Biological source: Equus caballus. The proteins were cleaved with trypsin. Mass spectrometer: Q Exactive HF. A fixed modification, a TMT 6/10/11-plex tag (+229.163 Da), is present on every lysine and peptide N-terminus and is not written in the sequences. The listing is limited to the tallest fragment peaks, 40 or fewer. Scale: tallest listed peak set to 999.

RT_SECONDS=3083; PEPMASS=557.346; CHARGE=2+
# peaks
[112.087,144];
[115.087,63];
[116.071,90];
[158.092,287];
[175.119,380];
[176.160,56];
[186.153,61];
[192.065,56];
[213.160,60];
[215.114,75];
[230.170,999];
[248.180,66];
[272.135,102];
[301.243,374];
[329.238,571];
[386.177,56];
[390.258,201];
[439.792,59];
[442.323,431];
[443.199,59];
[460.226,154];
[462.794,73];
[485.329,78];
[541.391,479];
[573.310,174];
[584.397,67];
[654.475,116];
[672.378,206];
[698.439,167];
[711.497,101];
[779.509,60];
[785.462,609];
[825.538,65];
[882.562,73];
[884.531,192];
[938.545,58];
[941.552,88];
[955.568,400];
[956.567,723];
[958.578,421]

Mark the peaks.
230.170: intact tag; 785.462: y8; 329.238: b1; 541.391: b3; 442.323: b2; 175.119: y1; 301.243: a1; 158.092: y1-NH3; 672.378: y7; 573.310: y6; 460.226: y5; 112.087: immonium R-NH3; 654.475: b4; 272.135: y3-NH3; 711.497: b5; 215.114: y2-NH3; 882.562: b7; 825.538: b6; 213.160: internal-LV; 443.199: y5-NH3; 386.177: y4-NH3

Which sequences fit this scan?
VLVIGNGGR, probability 99%

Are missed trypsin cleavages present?
No site was missed.